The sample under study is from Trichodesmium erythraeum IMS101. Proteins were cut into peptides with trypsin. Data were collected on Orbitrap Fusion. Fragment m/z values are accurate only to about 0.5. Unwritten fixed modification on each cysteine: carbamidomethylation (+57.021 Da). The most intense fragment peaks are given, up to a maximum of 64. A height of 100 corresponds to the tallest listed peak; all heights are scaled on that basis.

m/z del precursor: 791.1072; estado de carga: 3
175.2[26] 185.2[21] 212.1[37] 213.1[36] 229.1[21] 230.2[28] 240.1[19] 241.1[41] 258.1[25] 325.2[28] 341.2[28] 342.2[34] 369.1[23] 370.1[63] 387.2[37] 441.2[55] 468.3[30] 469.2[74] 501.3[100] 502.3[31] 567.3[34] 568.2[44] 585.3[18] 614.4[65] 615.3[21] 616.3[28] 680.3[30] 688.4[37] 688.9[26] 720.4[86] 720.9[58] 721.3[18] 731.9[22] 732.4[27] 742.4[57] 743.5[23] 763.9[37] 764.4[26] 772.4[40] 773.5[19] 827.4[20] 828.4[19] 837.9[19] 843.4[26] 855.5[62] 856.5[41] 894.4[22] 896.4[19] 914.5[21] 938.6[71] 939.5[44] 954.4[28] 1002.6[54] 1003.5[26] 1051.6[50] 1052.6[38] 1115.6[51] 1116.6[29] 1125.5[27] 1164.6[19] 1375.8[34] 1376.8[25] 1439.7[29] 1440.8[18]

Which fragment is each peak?
175.2 [y1 +R]; 501.3 [y4 +PTK]; 614.4 [y5 +L]; 742.4 [y6 +Q]; 855.5 [y7 +L]; 1002.6 [y8 +M(+15.99)]; 1115.6 [y9 +L]; 1439.7 [y12 +PNL]; 720.4 [y12^2]; 763.9 [y13^2 +S]; 837.9 [y14^2 +F]; 894.4 [y15^2 +L]; 258.1 [b2 +QE]; 387.2 [b3 +E]; 585.3 [b5 +VV]; 240.1 [b2-H2O]; 241.1 [b2-NH3]; 369.1 [b3-H2O]; 370.1 [b3-NH3]; 469.2 [b4-NH3]; 567.3 [b5-H2O]; 568.2 [b5-NH3]; 680.3 [b6-H2O]; 827.4 [b7-H2O]; 914.5 [b8-H2O]; 1125.5 [b10-H2O]; 230.2 [a2]; 502.3 [y4 isotope]; 615.3 [y5 isotope]; 743.5 [y6 isotope]; 856.5 [y7 isotope]; 1003.5 [y8 isotope]; 1116.6 [y9 isotope]; 1440.8 [y12 isotope]

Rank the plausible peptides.
QEEVVLFSPNLLM(+15.99)LQLPTKR
Posterior probability: 99%
Close rivals: none in contention

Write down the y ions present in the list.
y1, y4, y5, y6, y7, y8, y9, y12, y13, y14 and y15.